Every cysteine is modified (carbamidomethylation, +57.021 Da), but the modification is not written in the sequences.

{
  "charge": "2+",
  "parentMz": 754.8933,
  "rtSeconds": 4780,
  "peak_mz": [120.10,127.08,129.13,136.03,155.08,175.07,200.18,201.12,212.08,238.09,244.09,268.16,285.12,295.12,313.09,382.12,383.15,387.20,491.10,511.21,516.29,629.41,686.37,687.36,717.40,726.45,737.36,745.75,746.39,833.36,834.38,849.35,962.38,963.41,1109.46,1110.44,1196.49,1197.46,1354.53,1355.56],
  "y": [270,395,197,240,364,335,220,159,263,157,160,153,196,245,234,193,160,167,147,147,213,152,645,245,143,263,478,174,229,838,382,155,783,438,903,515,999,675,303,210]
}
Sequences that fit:
1. GPGTSFEFGIELVR [firm]
Formula: C69H105N17O21
Error: +3.3 ppm
Cleavages seen: 12 of 13
From protein: DJ-1/PfpI domain-containing protein (A0A913WWW5)
Location: 156-169
Species: Exaiptasia diaphana
Residues whose order the peaks leave open: L12-V13
Ions assigned: immonium F 120.10, a2 127.08, b2 155.08, y1 175.07, b3 212.08, a4 285.12, b4-H2O 295.12, b4 313.09, b5-H2O 382.12, y3 387.20, y4 516.29, y5 629.41, y6 686.37, y6 M+1 687.36, y13-H2O^2+ 717.40, y13^2+ 726.45, precursor-H2O^2+ 745.75, y7 833.36, y7 M+1 834.38, y8 962.38, y8 M+1 963.41, y9 1109.46, y9 M+1 1110.44, y10 1196.49, y10 M+1 1197.46, y12 1354.53, y12 M+1 1355.56

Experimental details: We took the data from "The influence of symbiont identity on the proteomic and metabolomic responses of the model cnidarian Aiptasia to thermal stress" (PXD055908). The analysed material came from Exaiptasia diaphana. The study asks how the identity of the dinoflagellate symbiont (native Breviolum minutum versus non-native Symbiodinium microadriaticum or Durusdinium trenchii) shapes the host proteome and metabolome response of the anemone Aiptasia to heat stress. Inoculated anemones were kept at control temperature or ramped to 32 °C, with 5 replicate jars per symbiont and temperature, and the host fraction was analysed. Conditions of this sample: material: host tissue fraction (symbionts removed). The sample was digested using trypsin. How were the spectra acquired? On Orbitrap Fusion Lumos, using HCD. Expect fragment mass errors of up to 0.5 m/z.